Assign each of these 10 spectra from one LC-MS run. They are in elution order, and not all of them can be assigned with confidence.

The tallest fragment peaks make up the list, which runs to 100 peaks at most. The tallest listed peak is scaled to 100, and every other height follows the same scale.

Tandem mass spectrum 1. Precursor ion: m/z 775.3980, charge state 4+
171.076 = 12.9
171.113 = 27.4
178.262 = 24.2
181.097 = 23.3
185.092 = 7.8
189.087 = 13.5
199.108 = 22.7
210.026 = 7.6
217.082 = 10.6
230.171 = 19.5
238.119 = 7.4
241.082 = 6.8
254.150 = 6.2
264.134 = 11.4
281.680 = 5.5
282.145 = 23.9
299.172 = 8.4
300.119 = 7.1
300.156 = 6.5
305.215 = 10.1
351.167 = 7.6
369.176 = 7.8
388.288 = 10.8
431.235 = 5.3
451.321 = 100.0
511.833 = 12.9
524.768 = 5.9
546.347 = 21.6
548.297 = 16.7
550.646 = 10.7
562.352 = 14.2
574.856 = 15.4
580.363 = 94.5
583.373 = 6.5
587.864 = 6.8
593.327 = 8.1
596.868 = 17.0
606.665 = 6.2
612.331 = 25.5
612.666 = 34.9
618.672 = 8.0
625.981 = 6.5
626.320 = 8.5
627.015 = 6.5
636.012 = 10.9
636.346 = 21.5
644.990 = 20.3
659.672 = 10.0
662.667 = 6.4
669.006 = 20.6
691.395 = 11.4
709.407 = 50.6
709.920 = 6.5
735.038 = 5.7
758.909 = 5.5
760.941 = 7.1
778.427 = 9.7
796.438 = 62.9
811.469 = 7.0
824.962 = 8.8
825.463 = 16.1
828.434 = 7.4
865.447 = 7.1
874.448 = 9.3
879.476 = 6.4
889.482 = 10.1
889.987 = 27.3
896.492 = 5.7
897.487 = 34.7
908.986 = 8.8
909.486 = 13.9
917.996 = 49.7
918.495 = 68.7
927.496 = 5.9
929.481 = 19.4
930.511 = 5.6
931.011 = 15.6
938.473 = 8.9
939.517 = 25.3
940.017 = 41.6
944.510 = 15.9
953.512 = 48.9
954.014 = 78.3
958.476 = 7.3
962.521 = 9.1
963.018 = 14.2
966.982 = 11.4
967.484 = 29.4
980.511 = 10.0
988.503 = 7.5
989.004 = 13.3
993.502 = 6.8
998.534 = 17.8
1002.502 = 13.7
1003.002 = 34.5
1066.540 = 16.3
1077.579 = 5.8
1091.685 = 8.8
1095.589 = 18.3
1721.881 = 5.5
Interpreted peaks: y1 +K[TMTpro] at 451.32 | y2 +E at 580.36 | y3 +E at 709.41 | y4 +S at 796.44 | y5 +T at 897.49 | y6 +T at 998.53 | y7 +P at 1095.59 | y7^2 at 548.30 | y9^2 +GA at 612.33 | b3^2 +[TMTpro]-RK[TMTpro]E at 511.83 | b7^2 at 758.91 | b10^2 +TEE at 938.47 | b10^3 at 625.98 | b11^2 +G at 966.98 | b11^3 at 644.99 | b12^2 +A at 1002.50 | y2-18 at 562.35 | y2-18^2 at 281.68 | y3-18 at 691.40 | y4-18 at 778.43 | y5-18 at 879.48 | y7-18 at 1077.58 | b4-98 at 1091.69 | b4-98^2 at 546.35 | b5-98^2 at 596.87 | b7-98^2 at 709.92 | b9-98^2 at 824.96 | b10-98^2 at 889.48 | b11-98^2 at 918.00 | b11-17^2 at 958.48 | b12-98^2 at 953.51 | b12-18^2 at 993.50 | int TS-18 at 171.08 | int TP-28 at 171.11 | int TP-18 at 181.10 | int TS at 189.09 | int TP at 199.11 | int SE at 217.08 | int PTT-18 at 282.15 | int PTT at 300.16 | intact tag at 305.22 | b10^3 13C at 626.32 | b9-98^2 13C at 825.46 | b11-98^2 13C at 918.50 | b12-98^2 13C at 954.01
Best match: [TMTpro]-RK[TMTpro]ES[Phospho]TPETEEGAPTTSEEK[TMTpro]
ID confidence: 95%
Cleavages seen: 11 of 18; Neutral mass: 3097.563 Da

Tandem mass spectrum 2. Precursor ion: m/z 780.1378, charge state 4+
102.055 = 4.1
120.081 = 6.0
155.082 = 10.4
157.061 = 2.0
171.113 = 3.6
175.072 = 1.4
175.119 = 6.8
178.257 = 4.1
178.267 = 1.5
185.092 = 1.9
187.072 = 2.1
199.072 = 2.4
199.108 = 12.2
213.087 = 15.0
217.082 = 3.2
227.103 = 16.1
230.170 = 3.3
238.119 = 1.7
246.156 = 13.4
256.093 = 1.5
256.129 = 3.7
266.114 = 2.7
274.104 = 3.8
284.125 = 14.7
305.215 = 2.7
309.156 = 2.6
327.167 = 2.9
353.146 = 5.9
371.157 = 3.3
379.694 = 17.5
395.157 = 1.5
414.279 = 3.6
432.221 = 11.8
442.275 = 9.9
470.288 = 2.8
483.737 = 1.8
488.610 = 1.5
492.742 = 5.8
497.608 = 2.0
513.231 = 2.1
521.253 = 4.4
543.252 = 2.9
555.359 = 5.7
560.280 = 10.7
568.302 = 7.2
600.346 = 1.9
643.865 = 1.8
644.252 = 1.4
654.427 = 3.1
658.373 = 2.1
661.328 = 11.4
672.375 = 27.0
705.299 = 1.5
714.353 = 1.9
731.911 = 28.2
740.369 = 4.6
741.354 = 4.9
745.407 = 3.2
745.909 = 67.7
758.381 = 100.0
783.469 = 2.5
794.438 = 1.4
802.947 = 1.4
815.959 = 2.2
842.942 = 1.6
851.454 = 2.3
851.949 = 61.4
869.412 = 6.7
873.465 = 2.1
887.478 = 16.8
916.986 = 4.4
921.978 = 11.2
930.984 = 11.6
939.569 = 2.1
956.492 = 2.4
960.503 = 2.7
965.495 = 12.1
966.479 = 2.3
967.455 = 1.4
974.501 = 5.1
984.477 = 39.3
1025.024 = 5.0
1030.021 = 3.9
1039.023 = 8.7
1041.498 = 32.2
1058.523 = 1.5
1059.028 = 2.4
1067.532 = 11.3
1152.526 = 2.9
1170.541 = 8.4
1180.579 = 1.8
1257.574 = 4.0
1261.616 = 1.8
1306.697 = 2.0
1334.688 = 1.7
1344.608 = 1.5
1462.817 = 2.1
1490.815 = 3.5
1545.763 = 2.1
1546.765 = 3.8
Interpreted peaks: y1 +R at 175.12 | y2 +A at 246.16 | y4 +GE at 432.22 | y5 +Q at 560.28 | y6 +T at 661.33 | y7 +P at 758.38 | y7^2 at 379.69 | y9 +PE at 984.48 | y9^2 at 492.74 | y10 +G at 1041.50 | y10^2 at 521.25 | y11 +E at 1170.54 | y12 +S at 1257.57 | y13 +S at 1344.61 | b1 +[TMTpro]-H at 442.28 | b2 +I at 555.36 | b3 +V at 654.43 | b4 +E at 783.47 | b5 +R at 939.57 | b5^2 at 470.29 | b7^2 +PY at 600.35 | b8^2 +S at 643.87 | b9^2 +G at 672.38 | b10 +F at 1490.82 | b10^2 at 745.91 | b10^3 at 497.61 | b11^2 +P at 794.44 | b12^2 +D at 851.95 | b12^3 at 568.30 | b14^2 +AS at 930.98 | b15^2 +S at 974.50 | b16^2 +E at 1039.02 | b17^2 +G at 1067.53 | b19^2 +PE at 1180.58 | y5-17 at 543.25 | y7-18 at 740.37 | y7-17 at 741.35 | y8-18 at 869.41 | y9-17 at 967.46 | y9-18^2 at 483.74 | y11-18 at 1152.53 | b12-18^2 at 842.94 | b14-18^2 at 921.98 | b15-18^2 at 965.50 | b16-18^2 at 1030.02 | b17-18^2 at 1058.52 | b17-17^2 at 1059.03 | a1 at 414.28 | a10 at 1462.82 | int GP at 155.08 | int SS-18 at 157.06 | int PT-28 at 171.11 | int SS at 175.07 | int PD-28 at 185.09 | int DA at 187.07 | int SE-18 at 199.07 | int PT at 199.11 | int PD at 213.09 | int SE at 217.08 | int PE at 227.10 | int DAS-18 at 256.09 | int DAS at 274.10 | int PDA at 284.13 | int PTQ-18 at 309.16 | int PTQ at 327.17 | int PDAS at 371.16 | int PTQGE at 513.23 | immonium E at 102.06 | immonium F at 120.08 | intact tag at 305.22
Best match: [TMTpro]-HIVERPYSGFPDASSEGPEPTQGEAR
ID confidence: 99%
Cleavages seen: 22 of 25; Neutral mass: 3116.522 Da

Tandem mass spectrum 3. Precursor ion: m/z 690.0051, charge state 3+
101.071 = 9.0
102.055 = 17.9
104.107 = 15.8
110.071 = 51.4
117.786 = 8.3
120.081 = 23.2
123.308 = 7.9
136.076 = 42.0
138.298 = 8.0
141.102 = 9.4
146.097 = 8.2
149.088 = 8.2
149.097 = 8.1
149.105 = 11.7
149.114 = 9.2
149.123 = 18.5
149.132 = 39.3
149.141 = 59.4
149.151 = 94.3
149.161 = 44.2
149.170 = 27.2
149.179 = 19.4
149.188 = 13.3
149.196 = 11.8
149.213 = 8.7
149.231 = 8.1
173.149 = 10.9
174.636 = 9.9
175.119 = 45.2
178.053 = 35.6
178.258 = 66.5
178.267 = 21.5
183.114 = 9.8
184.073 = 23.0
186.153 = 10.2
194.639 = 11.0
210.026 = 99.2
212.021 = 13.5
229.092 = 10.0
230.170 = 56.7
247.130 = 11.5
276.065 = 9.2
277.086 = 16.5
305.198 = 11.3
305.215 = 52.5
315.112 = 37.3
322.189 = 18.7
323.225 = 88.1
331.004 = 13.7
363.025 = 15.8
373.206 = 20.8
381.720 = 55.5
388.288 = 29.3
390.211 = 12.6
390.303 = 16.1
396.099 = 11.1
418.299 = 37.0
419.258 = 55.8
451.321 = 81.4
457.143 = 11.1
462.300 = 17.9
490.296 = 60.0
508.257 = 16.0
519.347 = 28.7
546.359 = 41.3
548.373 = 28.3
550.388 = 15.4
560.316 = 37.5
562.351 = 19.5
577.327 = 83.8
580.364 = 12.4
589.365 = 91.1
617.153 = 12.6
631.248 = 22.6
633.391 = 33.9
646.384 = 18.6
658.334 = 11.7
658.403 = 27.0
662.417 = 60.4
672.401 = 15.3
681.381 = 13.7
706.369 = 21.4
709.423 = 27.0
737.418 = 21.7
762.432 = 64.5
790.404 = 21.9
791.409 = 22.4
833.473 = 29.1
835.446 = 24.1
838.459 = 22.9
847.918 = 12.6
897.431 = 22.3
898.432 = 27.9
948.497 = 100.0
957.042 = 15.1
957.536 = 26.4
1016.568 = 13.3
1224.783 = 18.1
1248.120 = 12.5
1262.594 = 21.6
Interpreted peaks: y1 +R at 175.12 | y3 +SQ at 390.21 | y5 +GI at 560.32 | y7 +TE at 790.40 | b1 +[TMTpro]-I at 418.30 | b2 +Q at 546.36 | b3 +Y at 709.42 | b4 +E at 838.46 | a1 at 390.30 | immonium Q at 101.07 | immonium E at 102.06 | immonium Y at 136.08 | intact tag at 305.22 | y7 13C at 791.41
Best match: [TMTpro]-IQYEM[Oxidation]EYTEGISQR isolated at M+1
ID confidence: 65%
Neutral mass: 2066.993 Da (M+1 peak)

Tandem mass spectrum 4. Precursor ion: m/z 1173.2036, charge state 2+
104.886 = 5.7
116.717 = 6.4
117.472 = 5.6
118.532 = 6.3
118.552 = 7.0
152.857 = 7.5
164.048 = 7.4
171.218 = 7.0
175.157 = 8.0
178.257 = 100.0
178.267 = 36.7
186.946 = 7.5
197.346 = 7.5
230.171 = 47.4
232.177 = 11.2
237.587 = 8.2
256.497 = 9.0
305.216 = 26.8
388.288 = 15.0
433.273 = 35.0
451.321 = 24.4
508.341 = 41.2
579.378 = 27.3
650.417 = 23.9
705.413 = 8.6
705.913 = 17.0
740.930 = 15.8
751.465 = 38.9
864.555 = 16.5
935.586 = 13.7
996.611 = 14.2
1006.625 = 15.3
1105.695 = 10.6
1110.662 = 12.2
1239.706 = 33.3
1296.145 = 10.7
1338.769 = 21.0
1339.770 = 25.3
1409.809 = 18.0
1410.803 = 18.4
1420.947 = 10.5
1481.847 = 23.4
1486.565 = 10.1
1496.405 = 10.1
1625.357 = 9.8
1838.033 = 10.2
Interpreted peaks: y1 +K[TMTpro] at 451.32 | y2 +G at 508.34 | y3 +A at 579.38 | y4 +A at 650.42 | y5 +T at 751.47 | y6 +L at 864.56 | y7 +A at 935.59 | y8 +A at 1006.63 | y9 +V at 1105.70 | b1 +[TMTpro]-Q at 433.27 | b3 +MK[TMTpro] at 996.61 | b4 +N at 1110.66 | b5 +E at 1239.71 | b6 +V at 1338.77 | b7 +A at 1409.81 | b7^2 at 705.41 | b8^2 +A at 740.93 | intact tag at 305.22 | b7^2 13C at 705.91 | b6 13C at 1339.77 | b7 13C at 1410.80
Best match: [TMTpro]-QMK[TMTpro]NEVAALTAAGK[TMTpro] isolated at M+1
ID confidence: 99%
Cleavages seen: 12 of 13; Neutral mass: 2344.393 Da (M+1 peak)

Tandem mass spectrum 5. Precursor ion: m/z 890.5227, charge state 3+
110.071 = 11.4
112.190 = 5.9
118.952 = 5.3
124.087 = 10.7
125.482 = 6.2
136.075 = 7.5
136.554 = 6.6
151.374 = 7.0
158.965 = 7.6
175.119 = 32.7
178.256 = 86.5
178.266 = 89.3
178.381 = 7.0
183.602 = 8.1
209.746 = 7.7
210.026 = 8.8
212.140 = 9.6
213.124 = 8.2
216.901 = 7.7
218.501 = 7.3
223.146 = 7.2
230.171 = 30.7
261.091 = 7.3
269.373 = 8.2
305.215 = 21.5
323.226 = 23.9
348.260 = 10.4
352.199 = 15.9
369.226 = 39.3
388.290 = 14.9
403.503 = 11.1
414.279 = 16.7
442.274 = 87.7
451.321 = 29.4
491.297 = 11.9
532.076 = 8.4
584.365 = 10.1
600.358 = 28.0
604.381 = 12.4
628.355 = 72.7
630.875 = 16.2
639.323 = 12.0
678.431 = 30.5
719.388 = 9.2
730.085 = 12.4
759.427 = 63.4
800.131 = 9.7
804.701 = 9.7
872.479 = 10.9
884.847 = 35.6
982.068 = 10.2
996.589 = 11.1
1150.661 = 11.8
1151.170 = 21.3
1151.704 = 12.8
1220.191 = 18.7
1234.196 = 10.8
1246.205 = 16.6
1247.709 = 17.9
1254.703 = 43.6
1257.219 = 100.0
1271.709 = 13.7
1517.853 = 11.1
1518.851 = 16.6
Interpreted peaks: y1 +R at 175.12 | y3 +PP at 369.23 | y6 +PVL at 678.43 | y11^2 at 630.88 | y13 +QE at 1517.85 | y13^2 at 759.43 | b1 +[TMTpro]-W at 491.30 | b2 +L at 604.38 | b4 +K[TMTpro]D at 1151.70 | b14^2 at 1150.66 | b16^2 +PP at 1247.71 | y3-17 at 352.20 | intact tag at 305.22 | b14^2 13C at 1151.17 | y13 13C at 1518.85
Best match: [TMTpro]-WLK[TMTpro]DQELSPREPVLPPR isolated at M+1
ID confidence: 85%
Cleavages seen: 7 of 16; Neutral mass: 2668.546 Da (M+1 peak)

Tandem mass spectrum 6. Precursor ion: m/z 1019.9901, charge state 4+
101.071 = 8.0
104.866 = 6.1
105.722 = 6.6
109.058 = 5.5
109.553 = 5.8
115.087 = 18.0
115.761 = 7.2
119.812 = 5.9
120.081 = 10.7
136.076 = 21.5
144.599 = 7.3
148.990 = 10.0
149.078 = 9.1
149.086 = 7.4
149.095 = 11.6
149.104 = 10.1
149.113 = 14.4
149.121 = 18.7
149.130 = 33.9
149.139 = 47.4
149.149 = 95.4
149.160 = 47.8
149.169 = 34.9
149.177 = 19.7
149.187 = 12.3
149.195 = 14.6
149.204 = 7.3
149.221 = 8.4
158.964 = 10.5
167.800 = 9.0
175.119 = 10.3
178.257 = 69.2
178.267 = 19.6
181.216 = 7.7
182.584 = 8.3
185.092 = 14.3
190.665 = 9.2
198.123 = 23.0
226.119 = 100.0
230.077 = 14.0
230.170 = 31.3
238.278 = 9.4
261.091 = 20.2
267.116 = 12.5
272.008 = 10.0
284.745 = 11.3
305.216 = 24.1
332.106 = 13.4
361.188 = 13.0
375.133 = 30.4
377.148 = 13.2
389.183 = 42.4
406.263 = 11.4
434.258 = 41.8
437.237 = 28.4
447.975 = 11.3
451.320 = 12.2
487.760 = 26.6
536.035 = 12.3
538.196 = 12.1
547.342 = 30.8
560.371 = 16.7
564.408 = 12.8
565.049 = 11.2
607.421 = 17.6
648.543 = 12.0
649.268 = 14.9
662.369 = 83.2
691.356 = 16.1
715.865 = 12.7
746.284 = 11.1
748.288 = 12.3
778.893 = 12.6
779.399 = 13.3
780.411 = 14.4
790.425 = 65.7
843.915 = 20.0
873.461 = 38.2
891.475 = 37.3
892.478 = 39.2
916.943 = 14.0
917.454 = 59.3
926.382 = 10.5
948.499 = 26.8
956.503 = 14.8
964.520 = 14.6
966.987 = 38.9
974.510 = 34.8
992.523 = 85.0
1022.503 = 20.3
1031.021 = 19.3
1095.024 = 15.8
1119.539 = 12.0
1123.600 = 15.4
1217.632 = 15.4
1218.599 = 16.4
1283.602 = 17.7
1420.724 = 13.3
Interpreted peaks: y1 +R at 175.12 | y2 +K[TMTpro] at 607.42 | y9^2 at 778.89 | y11^2 +FE at 916.94 | y14^2 +EQV at 1095.02 | b1 +[TMTpro]-E at 434.26 | b2 +L at 547.34 | b3 +D at 662.37 | b4 +Q at 790.43 | b5 +T at 891.48 | b6 +T at 992.52 | b8 +PQ at 1217.63 | y6-17 at 1123.60 | b5-18 at 873.46 | b6-18 at 974.51 | a1 at 406.26 | int MEN at 375.13 | int PQY at 389.18 | int YMEN at 538.20 | int PQYME at 649.27 | immonium Q at 101.07 | immonium F at 120.08 | immonium Y at 136.08 | intact tag at 305.22 | y9^2 13C at 779.40 | b5 13C at 892.48
Best match: [TMTpro]-ELDQTTPQYMENMEQVFEQC[Carbamidomethyl]QQFEEK[TMTpro]R isolated at M+3
ID confidence: 85%
Cleavages seen: 12 of 26; Neutral mass: 4075.931 Da (M+3 peak)

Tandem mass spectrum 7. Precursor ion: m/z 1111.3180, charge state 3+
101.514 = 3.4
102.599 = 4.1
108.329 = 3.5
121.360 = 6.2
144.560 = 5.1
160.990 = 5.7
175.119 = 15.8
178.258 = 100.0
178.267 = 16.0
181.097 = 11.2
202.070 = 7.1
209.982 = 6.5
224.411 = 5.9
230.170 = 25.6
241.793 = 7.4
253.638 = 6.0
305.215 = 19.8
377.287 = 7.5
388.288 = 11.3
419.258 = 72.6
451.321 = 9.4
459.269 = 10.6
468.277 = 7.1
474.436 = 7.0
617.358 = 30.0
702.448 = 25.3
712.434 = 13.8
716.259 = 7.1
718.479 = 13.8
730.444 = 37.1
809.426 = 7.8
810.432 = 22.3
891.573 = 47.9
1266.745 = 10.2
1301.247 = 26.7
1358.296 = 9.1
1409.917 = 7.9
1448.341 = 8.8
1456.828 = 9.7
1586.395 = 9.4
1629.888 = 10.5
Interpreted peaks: y1 +R at 175.12 | y4 +GQV at 459.27 | y5 +K[TMTpro] at 891.57 | y8 +IFD at 1266.75 | y11 +AYE at 1629.89 | y17^2 at 1301.25 | y20^2 +PTI at 1456.83 | b1 +[TMTpro]-N at 419.26 | b3 +PT at 617.36 | b4 +I at 730.44 | y20-17^2 at 1448.34 | b4-18 at 712.43 | a4 at 702.45 | intact tag at 305.22
Best match: [TMTpro]-NPTIPLK[TMTpro]SELAYEIFDK[TMTpro]GQVR isolated at M+1
ID confidence: 90%
Cleavages seen: 8 of 20; Neutral mass: 3330.932 Da (M+1 peak)

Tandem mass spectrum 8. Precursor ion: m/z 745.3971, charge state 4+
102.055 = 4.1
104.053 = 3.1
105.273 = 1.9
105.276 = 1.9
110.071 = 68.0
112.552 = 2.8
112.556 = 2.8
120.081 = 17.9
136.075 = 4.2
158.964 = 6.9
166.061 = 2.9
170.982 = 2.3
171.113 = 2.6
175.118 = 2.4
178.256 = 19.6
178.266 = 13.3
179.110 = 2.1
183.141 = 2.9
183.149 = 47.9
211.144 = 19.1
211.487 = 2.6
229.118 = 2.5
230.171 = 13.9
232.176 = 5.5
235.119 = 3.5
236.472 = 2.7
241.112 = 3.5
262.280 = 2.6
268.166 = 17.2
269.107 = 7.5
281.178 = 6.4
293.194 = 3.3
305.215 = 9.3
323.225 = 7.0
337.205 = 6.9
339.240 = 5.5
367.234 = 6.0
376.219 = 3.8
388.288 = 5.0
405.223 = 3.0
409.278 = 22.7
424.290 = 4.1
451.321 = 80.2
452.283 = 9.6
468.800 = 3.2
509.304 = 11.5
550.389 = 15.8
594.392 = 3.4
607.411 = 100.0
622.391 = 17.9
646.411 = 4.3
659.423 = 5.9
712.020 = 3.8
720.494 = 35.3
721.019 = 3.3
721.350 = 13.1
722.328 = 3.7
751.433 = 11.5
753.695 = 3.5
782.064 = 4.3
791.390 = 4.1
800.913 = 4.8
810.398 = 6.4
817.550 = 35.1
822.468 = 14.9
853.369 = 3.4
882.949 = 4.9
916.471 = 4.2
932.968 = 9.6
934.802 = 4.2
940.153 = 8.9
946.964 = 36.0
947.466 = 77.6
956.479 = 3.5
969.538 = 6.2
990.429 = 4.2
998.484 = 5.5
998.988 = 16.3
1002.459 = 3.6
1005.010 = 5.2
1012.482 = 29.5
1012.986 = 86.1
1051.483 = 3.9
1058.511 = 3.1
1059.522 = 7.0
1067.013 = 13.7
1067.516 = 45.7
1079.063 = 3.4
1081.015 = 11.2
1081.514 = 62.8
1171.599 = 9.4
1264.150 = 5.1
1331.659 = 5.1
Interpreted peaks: y1 +K[TMTpro] at 451.32 | y2 +V at 550.39 | y3 +G at 607.41 | y4 +L at 720.49 | y5 +P at 817.55 | y5^2 at 409.28 | y14^2 at 1005.01 | b1 +[TMTpro]-F at 452.28 | b2 +G at 509.30 | b3 +I at 622.39 | b4 +E at 751.43 | b5 +A at 822.47 | b6 +F at 969.54 | b8 +SD at 1171.60 | b11^2 +C[Carbamidomethyl]LR at 800.91 | b13^2 +YE at 946.96 | b14^2 +M at 1012.48 | b15^2 +H at 1081.02 | b15^3 at 721.02 | a1 at 424.29 | a3 at 594.39 | int GI at 171.11 | int PL-28 at 183.15 | int PL at 211.14 | int HP at 235.12 | int MH-28 at 241.11 | int PLG at 268.17 | int MH at 269.11 | int PLGV at 367.23 | int HPLG at 405.22 | immonium E at 102.06 | immonium M at 104.05 | immonium H at 110.07 | immonium F at 120.08 | immonium Y at 136.08 | intact tag at 305.22 | b15^3 13C at 721.35 | b13^2 13C at 947.47 | b14^2 13C at 1012.99 | b15^2 13C at 1081.51
Best match: [TMTpro]-FGIEAFSDC[Carbamidomethyl]LRYEMHPLGVK[TMTpro] isolated at M+1
ID confidence: 99%
Cleavages seen: 15 of 19; Neutral mass: 2977.559 Da (M+1 peak)

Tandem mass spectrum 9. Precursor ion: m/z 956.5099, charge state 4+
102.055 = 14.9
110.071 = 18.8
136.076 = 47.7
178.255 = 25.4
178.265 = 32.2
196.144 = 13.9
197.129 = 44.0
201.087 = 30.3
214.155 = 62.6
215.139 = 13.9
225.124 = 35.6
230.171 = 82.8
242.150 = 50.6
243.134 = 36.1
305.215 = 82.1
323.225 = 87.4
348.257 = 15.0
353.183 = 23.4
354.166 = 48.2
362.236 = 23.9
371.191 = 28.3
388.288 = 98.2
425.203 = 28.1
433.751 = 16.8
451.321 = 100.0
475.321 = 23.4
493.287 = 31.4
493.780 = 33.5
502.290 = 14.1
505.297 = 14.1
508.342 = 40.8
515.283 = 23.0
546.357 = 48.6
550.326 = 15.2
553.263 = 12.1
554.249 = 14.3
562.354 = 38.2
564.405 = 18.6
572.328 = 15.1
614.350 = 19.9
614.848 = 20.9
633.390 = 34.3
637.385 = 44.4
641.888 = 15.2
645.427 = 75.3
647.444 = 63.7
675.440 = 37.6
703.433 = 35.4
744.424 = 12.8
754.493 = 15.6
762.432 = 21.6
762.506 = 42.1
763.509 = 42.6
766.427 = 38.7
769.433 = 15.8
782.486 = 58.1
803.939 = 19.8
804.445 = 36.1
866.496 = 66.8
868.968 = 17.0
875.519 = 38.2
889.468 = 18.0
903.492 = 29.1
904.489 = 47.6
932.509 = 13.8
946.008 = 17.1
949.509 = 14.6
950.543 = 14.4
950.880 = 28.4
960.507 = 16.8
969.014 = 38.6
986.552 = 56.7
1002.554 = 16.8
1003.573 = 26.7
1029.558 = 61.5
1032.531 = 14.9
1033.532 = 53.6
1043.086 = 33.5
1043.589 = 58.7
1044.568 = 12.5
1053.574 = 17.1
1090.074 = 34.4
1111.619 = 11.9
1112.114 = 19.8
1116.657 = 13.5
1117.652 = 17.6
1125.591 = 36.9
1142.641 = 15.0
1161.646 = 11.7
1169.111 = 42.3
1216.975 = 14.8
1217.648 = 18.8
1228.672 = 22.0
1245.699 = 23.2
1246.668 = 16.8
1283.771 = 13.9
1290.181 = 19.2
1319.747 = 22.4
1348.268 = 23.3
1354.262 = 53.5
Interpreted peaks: y1 +K[TMTpro] at 451.32 | y3 +PV at 647.44 | y5 +NN at 875.52 | b4 at 703.43 | b5 +Y at 866.50 | b6 +Y at 1029.56 | b7 +I at 1142.64 | y14-17^2 at 1090.07 | a4 at 675.44 | immonium E at 102.06 | immonium Y at 136.08 | intact tag at 305.22
Best match: [TMTpro]-ELVGYYIEASVVGSGK[TMTpro]WEPC[Carbamidomethyl]N[Deamidated]NNPVK[TMTpro]
ID confidence: 50%
Other candidates: [TMTpro]-ELVGYYIEASVVGSGK[TMTpro]WEPC[Carbamidomethyl]NNNPVK[TMTpro] isolated at M+1 (25%); [TMTpro]-ELVGYYIEASVVGSGK[TMTpro]WEPC[Carbamidomethyl]NNN[Deamidated]PVK[TMTpro] (10%)
The extra dalton could be deamidation or an isotope peak.
Neutral mass: 3822.010 Da

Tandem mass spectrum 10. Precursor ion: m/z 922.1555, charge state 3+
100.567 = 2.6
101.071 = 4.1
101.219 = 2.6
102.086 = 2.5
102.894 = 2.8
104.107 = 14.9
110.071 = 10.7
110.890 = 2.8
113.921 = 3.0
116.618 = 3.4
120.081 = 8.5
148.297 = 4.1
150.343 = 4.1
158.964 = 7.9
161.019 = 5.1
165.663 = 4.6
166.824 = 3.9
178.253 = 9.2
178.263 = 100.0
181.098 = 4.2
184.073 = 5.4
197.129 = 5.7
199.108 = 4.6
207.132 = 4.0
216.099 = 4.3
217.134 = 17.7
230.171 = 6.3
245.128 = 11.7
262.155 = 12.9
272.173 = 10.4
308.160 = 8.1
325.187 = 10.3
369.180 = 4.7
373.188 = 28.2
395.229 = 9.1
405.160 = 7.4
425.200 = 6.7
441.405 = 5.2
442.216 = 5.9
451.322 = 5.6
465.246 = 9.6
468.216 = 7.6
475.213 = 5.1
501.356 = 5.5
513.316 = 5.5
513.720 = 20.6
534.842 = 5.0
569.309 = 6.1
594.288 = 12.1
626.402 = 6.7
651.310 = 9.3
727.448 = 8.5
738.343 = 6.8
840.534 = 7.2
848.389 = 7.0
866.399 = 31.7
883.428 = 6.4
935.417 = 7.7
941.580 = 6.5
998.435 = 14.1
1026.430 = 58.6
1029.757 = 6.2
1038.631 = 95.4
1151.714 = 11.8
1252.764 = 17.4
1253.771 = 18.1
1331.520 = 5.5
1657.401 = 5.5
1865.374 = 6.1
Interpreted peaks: y2 +PR at 272.17 | y4 +QL at 513.32 | y5 +I at 626.40 | y6 +T at 727.45 | y7 +L at 840.53 | y8 +T at 941.58 | y9 +P at 1038.63 | y10 +L at 1151.71 | y11 +T at 1252.76 | b1 +[TMTpro]-C[Carbamidomethyl] at 465.25 | b2 +E at 594.29 | b3 +G at 651.31 | b4 +S at 738.34 | b5 +Q at 866.40 | b6 +C[Carbamidomethyl] at 1026.43 | b5-18 at 848.39 | a6 at 998.44 | int PFQ at 373.19 | int C[Carbamidomethyl]PF at 405.16 | immonium Q at 101.07 | immonium F at 120.08 | y11 13C at 1253.77
Best match: [TMTpro]-C[Carbamidomethyl]EGSQC[Carbamidomethyl]PFQLTLPTLTIQLPR isolated at M+1
ID confidence: 95%
Cleavages seen: 15 of 20; Neutral mass: 2763.445 Da (M+1 peak)

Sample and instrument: Species of origin: Mus musculus. Sample details: material: heart. The peptides come from proteins digested with trypsin. Which instrument and fragmentation? Orbitrap Fusion Lumos and HCD.